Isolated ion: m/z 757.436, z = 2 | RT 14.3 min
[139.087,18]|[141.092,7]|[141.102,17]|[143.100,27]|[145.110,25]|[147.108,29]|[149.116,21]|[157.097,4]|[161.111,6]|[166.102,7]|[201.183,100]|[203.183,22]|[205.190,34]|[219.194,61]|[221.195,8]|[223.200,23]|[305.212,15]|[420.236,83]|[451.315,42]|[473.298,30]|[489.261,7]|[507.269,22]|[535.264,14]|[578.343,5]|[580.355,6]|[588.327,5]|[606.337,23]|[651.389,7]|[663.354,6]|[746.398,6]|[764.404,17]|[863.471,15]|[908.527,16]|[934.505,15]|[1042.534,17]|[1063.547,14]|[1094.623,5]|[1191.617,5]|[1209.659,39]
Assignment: (+304.21)-DSVGTVAEK(+304.21) (confident, 99%)
PTMs: an iTRAQ 8-plex tag on the N-terminus and an iTRAQ 8-plex tag on K9
Calculated monoisotopic mass: 1512.8609 Da
Bond coverage: 8 of 8
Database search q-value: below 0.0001
Interpreted peaks:
- 305.21: cleaved tag
- 420.24: b(1)
- 451.32: y(1)
- 489.26: b(2)-H2O
- 507.27: b(2)
- 578.34: a(3)
- 580.36: y(2)
- 588.33: b(3)-H2O
- 606.34: b(3)
- 651.39: y(3)
- 663.35: b(4)
- 746.40: b(5)-H2O
- 764.40: b(5)
- 863.47: b(6)
- 908.53: y(6)
- 934.51: b(7)
- 1063.55: b(8)
- 1094.62: y(8)

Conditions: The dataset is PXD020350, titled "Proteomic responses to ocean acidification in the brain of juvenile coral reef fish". Biological source: Acanthochromis polyacanthus. For digestion, trypsin was used. What were the spectra measured on? Q Exactive HF.